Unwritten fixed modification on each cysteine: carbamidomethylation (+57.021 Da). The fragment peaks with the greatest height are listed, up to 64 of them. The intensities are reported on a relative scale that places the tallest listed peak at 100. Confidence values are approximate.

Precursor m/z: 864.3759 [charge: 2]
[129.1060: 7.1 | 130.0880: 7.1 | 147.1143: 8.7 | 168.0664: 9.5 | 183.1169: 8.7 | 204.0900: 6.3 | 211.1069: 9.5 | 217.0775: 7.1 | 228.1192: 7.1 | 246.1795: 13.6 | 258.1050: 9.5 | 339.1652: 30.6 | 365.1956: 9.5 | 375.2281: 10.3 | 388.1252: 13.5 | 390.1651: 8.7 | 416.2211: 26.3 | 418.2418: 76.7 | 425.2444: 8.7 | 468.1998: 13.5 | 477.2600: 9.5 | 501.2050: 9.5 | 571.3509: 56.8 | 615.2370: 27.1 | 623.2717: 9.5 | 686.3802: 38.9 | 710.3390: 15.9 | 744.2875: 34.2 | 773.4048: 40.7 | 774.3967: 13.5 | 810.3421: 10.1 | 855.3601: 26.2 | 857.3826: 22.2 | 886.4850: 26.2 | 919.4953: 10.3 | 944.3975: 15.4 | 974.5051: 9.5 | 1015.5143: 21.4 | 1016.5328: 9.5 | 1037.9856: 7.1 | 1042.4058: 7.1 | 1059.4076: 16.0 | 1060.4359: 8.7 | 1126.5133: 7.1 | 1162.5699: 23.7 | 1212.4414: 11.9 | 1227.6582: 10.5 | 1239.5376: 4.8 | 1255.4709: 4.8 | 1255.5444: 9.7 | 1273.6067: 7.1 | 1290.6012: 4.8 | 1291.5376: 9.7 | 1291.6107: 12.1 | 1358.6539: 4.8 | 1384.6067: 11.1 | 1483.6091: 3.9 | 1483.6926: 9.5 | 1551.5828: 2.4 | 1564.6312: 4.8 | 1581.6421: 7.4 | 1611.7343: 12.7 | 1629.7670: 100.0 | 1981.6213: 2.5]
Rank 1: (+42.01)-S(+79.97)VQEM(+15.99)ELSDPVEVK - 0.99
Modifications: acetylation on the N-terminus, phosphorylation on S1 and oxidation on M5 | Chemical formula: C69H115N16O31PS | Theoretical neutral mass: 1726.7372 Da | Backbone bonds with an ion: 11 of 13 | Neutral mass: 1726.737 Da
Labelled peaks: {"y1": 147.11, "y2": 246.18, "y3": 375.23, "y5": 571.35, "y6": 686.38, "y7": 773.40, "y8": 886.49, "y9": 1015.51, "y10": 1162.57, "y11": 1291.61, "y12++": 710.34, "b13": 1581.64, "y1-NH3": 130.09, "y11-H2O": 1273.61, "b2-H3PO4": 211.11, "b3-H3PO4": 339.17, "b4-H3PO4": 468.20, "b5-H3PO4": 615.24, "b6-H3PO4": 744.29, "b7-H3PO4": 857.38, "b8-H3PO4": 944.40, "b11-H3PO4": 1255.54, "b12-H3PO4": 1384.61, "b13-NH3": 1564.63, "precursor-H2O++": 855.36}

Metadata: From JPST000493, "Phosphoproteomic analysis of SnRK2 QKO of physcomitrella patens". Phosphopeptide analysis by LC-MS/MS on a TripleTOF 5600; identification with Mascot and label-free quantification with Skyline. Sample conditions: organism: Physcomitrella patens. The protease used was trypsin. The data come from TripleTOF 5600.